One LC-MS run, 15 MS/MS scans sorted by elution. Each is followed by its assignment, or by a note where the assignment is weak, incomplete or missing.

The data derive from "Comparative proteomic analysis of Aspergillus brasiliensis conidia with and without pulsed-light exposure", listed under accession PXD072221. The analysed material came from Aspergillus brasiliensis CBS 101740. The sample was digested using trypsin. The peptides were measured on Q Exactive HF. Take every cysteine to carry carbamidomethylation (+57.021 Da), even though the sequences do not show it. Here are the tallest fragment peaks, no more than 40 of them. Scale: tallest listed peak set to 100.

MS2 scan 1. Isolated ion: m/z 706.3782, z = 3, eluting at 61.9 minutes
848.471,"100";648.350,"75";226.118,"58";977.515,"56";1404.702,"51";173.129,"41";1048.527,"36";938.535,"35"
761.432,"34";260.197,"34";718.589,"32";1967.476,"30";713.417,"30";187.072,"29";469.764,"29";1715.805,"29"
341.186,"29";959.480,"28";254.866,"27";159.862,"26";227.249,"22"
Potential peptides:
* ADTVVKVPQMAESITEGTLK (90%)
Bonds covered: 8 of 19
Annotated peaks:
848.471,"100" y8;648.350,"75" y6;226.118,"58" int PQ;977.515,"56" y9;1404.702,"51" y13;173.129,"41" ?;1048.527,"36" ?;938.535,"35" b9
761.432,"34" y7;260.197,"34" y2;718.589,"32" ?;1967.476,"30" ?;713.417,"30" b7;187.072,"29" b2;469.764,"29" b9(2+);1715.805,"29" ?
341.186,"29" ?;959.480,"28" ?;254.866,"27" ?;159.862,"26" ?;227.249,"22" ?

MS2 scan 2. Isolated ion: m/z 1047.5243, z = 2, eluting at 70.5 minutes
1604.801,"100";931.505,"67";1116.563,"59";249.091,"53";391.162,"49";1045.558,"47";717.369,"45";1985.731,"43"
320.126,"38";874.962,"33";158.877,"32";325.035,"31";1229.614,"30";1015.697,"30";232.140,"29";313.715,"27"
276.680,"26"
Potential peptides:
* M[+15.9949]TAAVGGNFIANPVW[+15.9949]STLGR (35%)
Annotated peaks:
1604.801,"100" y15;931.505,"67" y8;1116.563,"59" y10;249.091,"53" b2;391.162,"49" b4;1045.558,"47" y9;717.369,"45" y6-H2O;1985.731,"43" ?
320.126,"38" b3;874.962,"33" ?;158.877,"32" ?;325.035,"31" ?;1229.614,"30" ?;1015.697,"30" ?;232.140,"29" y2;313.715,"27" ?
276.680,"26" ?

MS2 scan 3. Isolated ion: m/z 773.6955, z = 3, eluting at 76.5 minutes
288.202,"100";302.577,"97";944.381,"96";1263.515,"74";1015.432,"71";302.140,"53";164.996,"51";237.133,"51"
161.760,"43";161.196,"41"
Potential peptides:
* GAIGGDSDVLVAFTAPWCGHCK via the M+1 peak (60%)
Annotated peaks:
288.202,"100" ?;302.577,"97" ?;944.381,"96" y7;1263.515,"74" y10;1015.432,"71" y8;302.140,"53" ?;164.996,"51" ?;237.133,"51" ?
161.760,"43" ?;161.196,"41" ?

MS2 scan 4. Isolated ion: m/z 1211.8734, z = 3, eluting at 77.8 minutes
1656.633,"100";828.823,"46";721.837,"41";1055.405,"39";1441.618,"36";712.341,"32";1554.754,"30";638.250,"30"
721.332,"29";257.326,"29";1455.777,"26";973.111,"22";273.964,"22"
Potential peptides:
* AVQTFAGHESDINAIQFFPDGNAFGTGSDDTSCR via the M+1 peak (60%)
Annotated peaks:
1656.633,"100" y16;828.823,"46" y16(2+);721.837,"41" b14(2+) 13C;1055.405,"39" y10;1441.618,"36" ?;712.341,"32" ?;1554.754,"30" b15;638.250,"30" y5
721.332,"29" b14(2+);257.326,"29" ?;1455.777,"26" ?;973.111,"22" ?;273.964,"22" ?

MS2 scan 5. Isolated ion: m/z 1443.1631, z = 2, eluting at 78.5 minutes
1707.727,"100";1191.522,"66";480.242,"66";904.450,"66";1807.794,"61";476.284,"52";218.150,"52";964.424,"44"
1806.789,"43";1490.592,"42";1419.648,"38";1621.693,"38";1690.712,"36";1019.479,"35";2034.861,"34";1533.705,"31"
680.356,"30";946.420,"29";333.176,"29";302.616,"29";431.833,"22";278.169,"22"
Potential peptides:
* GILGYTEDDIVSSDLN[+0.9840]GDDHSSIFDAK via the M+1 peak (85%)
* GILGYTEDDIVSSDLNGDDHSSIFDAK via the M+2 peak (5%)
Bonds covered: 11 of 26
Annotated peaks for the first candidate:
1707.727,"100" ?;1191.522,"66" y11;480.242,"66" y4;904.450,"66" y8;1807.794,"61" y17;476.284,"52" ?;218.150,"52" y2;964.424,"44" b9
1806.789,"43" ?;1490.592,"42" ?;1419.648,"38" y13;1621.693,"38" y15;1690.712,"36" y16-H2O;1019.479,"35" y9;2034.861,"34" ?;1533.705,"31" ?
680.356,"30" y6;946.420,"29" b9-H2O;333.176,"29" y3;302.616,"29" ?;431.833,"22" ?;278.169,"22" ?

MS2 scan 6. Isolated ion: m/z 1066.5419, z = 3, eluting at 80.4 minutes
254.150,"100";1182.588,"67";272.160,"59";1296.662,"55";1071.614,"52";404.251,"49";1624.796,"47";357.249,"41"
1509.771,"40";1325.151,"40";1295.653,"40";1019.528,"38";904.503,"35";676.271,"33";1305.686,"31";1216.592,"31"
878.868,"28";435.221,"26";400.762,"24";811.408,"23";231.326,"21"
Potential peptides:
* LSAIYGGTYMLNTSVDDVLYDESGKVSGIK via the M+2 peak (55%)
Annotated peaks:
254.150,"100" b3-H2O;1182.588,"67" y11;272.160,"59" b3;1296.662,"55" ?;1071.614,"52" ?;404.251,"49" y4;1624.796,"47" y15;357.249,"41" ?
1509.771,"40" y14;1325.151,"40" ?;1295.653,"40" ?;1019.528,"38" y10;904.503,"35" y9;676.271,"33" ?;1305.686,"31" ?;1216.592,"31" ?
878.868,"28" ?;435.221,"26" int SAIY;400.762,"24" ?;811.408,"23" ?;231.326,"21" ?

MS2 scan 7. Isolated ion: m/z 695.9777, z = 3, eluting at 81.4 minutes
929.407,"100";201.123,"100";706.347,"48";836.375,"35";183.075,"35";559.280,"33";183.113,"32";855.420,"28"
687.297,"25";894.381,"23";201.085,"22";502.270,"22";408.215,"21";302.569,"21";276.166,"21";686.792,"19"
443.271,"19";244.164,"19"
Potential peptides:
* EVADDAISAVEEEFGPETR, carrying a sodium ion in place of a proton (+21.982 Da) at an undetermined site (40%)
Annotated peaks:
929.407,"100" y17(2+);201.123,"100" a2;706.347,"48" y6;836.375,"35" y15(2+);183.075,"35" ?;559.280,"33" y5;183.113,"32" ?;855.420,"28" ?
687.297,"25" ?;894.381,"23" b9;201.085,"22" ?;502.270,"22" ?;408.215,"21" ?;302.569,"21" ?;276.166,"21" y2;686.792,"19" ?
443.271,"19" ?;244.164,"19" ?

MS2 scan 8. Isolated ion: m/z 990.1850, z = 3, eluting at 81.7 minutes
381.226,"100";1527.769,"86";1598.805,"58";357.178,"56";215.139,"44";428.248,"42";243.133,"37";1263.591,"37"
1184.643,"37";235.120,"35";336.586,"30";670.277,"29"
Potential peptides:
* LENVTVLGDDVTIADEVYVNGGSILPHK via the M+1 peak (60%)
Annotated peaks:
381.226,"100" y3;1527.769,"86" y14;1598.805,"58" y15;357.178,"56" b3;215.139,"44" a2;428.248,"42" ?;243.133,"37" b2;1263.591,"37" ?
1184.643,"37" y11;235.120,"35" int PH;336.586,"30" ?;670.277,"29" ?

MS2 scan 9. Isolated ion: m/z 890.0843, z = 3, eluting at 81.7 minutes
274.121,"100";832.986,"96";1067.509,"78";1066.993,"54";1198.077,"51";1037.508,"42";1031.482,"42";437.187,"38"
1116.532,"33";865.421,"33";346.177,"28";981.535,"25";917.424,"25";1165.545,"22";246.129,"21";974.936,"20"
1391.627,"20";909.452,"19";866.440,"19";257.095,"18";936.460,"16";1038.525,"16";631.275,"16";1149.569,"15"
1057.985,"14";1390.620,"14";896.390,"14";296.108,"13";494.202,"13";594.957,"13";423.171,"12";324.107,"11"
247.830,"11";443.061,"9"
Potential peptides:
* LCYVALDFEQEIQTASQSSSLEK with a sodium ion in place of a proton (+21.982 Da) (unlocalised) (40%)
Annotated peaks:
274.121,"100" b2;832.986,"96" ?;1067.509,"78" ?;1066.993,"54" y19(2+);1198.077,"51" y21(2+);1037.508,"42" y10;1031.482,"42" y18(2+);437.187,"38" b3
1116.532,"33" y20(2+);865.421,"33" y8;346.177,"28" ?;981.535,"25" ?;917.424,"25" y16(2+);1165.545,"22" ?;246.129,"21" a2;974.936,"20" y17(2+)
1391.627,"20" ?;909.452,"19" ?;866.440,"19" ?;257.095,"18" ?;936.460,"16" y9;1038.525,"16" ?;631.275,"16" ?;1149.569,"15" ?
1057.985,"14" y19-H2O(2+);1390.620,"14" ?;896.390,"14" ?;296.108,"13" ?;494.202,"13" int CYVA;594.957,"13" ?;423.171,"12" int CYV;324.107,"11" ?
247.830,"11" ?;443.061,"9" ?

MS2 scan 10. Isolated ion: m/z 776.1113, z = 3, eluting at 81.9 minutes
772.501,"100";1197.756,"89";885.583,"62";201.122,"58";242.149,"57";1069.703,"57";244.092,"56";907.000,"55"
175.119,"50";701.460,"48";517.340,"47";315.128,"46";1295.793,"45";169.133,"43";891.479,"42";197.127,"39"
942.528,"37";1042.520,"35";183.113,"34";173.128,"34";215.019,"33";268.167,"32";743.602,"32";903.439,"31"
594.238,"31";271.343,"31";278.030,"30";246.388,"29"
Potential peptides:
* VTIQAAEDGSGVGAALIAALTLKR via the M+1 peak (90%)
Bonds covered: 10 of 23
Annotated peaks:
772.501,"100" y7;1197.756,"89" y12;885.583,"62" y8;201.122,"58" b2;242.149,"57" int IQ;1069.703,"57" y10;244.092,"56" ?;907.000,"55" y19(2+)
175.119,"50" y1;701.460,"48" y6;517.340,"47" y4;315.128,"46" ?;1295.793,"45" ?;169.133,"43" ?;891.479,"42" ?;197.127,"39" ?
942.528,"37" y20(2+);1042.520,"35" ?;183.113,"34" b2-H2O;173.128,"34" a2;215.019,"33" ?;268.167,"32" ?;743.602,"32" ?;903.439,"31" ?
594.238,"31" ?;271.343,"31" ?;278.030,"30" ?;246.388,"29" ?

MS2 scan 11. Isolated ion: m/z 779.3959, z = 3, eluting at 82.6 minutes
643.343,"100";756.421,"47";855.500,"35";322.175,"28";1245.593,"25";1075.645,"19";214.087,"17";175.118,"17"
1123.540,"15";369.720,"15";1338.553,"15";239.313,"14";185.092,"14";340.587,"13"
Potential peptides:
* YLSVNWEAGGGGAFAVIPLEER via the M+1 peak (60%)
Annotated peaks:
643.343,"100" y5;756.421,"47" y6;855.500,"35" y7;322.175,"28" y5(2+);1245.593,"25" ?;1075.645,"19" ?;214.087,"17" ?;175.118,"17" y1
1123.540,"15" ?;369.720,"15" ?;1338.553,"15" ?;239.313,"14" ?;185.092,"14" ?;340.587,"13" ?

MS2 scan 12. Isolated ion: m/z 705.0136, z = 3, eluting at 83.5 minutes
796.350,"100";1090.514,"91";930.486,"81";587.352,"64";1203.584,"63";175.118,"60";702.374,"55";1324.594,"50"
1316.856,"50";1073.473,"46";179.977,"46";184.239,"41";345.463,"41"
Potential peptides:
* HETVEEAILCDIDEAVIR via the M+1 peak (90%)
Bonds covered: 6 of 17
Annotated peaks:
796.350,"100" b7;1090.514,"91" y9;930.486,"81" y8;587.352,"64" y5;1203.584,"63" ?;175.118,"60" y1;702.374,"55" y6;1324.594,"50" ?
1316.856,"50" ?;1073.473,"46" ?;179.977,"46" ?;184.239,"41" ?;345.463,"41" ?

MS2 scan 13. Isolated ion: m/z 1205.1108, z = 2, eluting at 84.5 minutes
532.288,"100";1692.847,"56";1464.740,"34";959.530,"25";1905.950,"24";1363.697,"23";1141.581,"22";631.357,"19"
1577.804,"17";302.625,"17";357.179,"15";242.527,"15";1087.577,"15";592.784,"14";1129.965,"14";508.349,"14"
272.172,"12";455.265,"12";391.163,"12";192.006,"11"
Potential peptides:
* FDGALNVDLTEFQTNLVP[+15.9949]FPR (65%)
* FDGALNVDLTEFQTNLVPFP[+15.9949]R (10%)
Annotated peaks for the first candidate:
532.288,"100" y4;1692.847,"56" y14;1464.740,"34" y12;959.530,"25" y8;1905.950,"24" y16;1363.697,"23" y11;1141.581,"22" ?;631.357,"19" y5
1577.804,"17" y13;302.625,"17" ?;357.179,"15" int DGAL;242.527,"15" ?;1087.577,"15" y9;592.784,"14" ?;1129.965,"14" ?;508.349,"14" ?
272.172,"12" y2;455.265,"12" ?;391.163,"12" b4;192.006,"11" ?

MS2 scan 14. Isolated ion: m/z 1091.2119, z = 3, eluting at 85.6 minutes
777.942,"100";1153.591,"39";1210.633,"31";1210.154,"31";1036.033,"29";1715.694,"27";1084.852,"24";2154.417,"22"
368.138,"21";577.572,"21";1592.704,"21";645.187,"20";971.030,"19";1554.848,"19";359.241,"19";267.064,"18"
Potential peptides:
* CFDDAEIIHVEGDVDPIRDLTIISEELR via the M+2 peak (60%)
Annotated peaks:
777.942,"100" y13(2+);1153.591,"39" y20(2+);1210.633,"31" ?;1210.154,"31" y21(2+);1036.033,"29" ?;1715.694,"27" b15;1084.852,"24" prec-NH3(3+);2154.417,"22" ?
368.138,"21" ?;577.572,"21" ?;1592.704,"21" ?;645.187,"20" ?;971.030,"19" y17(2+);1554.848,"19" ?;359.241,"19" ?;267.064,"18" ?

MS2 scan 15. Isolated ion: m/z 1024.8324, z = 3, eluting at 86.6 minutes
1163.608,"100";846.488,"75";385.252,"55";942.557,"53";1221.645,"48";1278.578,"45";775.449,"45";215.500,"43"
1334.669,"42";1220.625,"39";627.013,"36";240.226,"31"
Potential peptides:
* GTEDLDFFIGDEALAAANGPGYAINYPIR via the M+2 peak (60%)
Annotated peaks:
1163.608,"100" y10;846.488,"75" y7;385.252,"55" y3;942.557,"53" ?;1221.645,"48" ?;1278.578,"45" ?;775.449,"45" y6;215.500,"43" ?
1334.669,"42" y12;1220.625,"39" y11;627.013,"36" ?;240.226,"31" ?